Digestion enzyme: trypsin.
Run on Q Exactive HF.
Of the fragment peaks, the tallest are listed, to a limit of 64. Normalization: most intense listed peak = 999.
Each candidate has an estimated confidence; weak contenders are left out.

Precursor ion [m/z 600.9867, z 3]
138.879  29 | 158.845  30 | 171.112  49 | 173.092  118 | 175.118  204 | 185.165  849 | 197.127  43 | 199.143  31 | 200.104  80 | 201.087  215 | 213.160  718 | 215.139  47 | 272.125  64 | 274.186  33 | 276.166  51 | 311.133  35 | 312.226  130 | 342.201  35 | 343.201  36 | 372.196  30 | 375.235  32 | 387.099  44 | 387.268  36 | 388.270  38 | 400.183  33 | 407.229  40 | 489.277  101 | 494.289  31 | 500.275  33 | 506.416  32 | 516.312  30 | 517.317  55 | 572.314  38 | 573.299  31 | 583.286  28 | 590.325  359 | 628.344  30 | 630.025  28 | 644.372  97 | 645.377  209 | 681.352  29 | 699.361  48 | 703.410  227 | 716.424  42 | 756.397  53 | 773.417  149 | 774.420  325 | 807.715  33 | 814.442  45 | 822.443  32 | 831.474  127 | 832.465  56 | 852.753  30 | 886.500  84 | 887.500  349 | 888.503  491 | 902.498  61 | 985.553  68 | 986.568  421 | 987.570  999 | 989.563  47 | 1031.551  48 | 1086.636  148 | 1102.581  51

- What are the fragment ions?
  175.118,y1
276.166,y2
375.235,y3
489.277,y4
590.325,y5
703.410,y6
831.474,y7
902.498,y8
1031.551,y9
1102.581,y10
201.087,b2
272.125,b3
400.183,b4
699.361,b7
572.314,y5-18
573.299,y5-17
343.201,y6-18^2
814.442,y7-17
407.229,y7-18^2
681.352,b7-18
173.092,a2

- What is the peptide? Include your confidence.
  AEAQSLVAEAQLTNVTR [near certain, 99%]

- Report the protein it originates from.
  Sphingolipid long chain base-responsive protein LSP1 (ASPBRDRAFT_25232, A0A1L9V0Y8), residues 530 to 546.